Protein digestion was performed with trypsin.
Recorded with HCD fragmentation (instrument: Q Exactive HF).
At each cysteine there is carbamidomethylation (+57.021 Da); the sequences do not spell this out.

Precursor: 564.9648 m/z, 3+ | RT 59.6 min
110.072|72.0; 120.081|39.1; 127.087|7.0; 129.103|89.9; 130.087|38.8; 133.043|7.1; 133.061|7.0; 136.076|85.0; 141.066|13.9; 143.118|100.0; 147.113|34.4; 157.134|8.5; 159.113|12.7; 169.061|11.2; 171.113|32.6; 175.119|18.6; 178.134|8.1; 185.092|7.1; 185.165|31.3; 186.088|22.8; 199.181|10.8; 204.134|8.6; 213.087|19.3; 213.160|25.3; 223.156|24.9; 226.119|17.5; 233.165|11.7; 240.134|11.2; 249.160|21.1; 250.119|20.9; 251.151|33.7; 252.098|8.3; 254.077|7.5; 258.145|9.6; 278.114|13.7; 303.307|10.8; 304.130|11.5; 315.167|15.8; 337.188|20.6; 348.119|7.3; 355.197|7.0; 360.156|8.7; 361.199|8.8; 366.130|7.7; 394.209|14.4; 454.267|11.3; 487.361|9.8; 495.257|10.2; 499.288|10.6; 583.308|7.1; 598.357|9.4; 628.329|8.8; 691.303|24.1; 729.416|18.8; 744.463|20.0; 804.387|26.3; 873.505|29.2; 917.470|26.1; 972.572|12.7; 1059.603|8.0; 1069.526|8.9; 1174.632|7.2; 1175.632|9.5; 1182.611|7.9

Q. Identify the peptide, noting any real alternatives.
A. AVANYDSVEAGEKLVK
How sure: 99%

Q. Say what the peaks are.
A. 129.103 [y1-H2O]; 130.087 [y1-NH3]; 136.076 [Y immonium]; 143.118 [a2]; 147.113 [y1]; 171.113 [b2]; 315.167 [GEK internal]; 348.119 [YDS-H2O internal]; 366.130 [YDS internal]; 487.361 [y4]; 744.463 [y7]; 873.505 [y8]; 972.572 [y9]; 1059.603 [y10]; 1174.632 [y11]; 1175.632 [y11 iso1]

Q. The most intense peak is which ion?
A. At m/z 143.118 the ion is a2, which denotes the first 2 residues (AV), charge 1+, minus CO.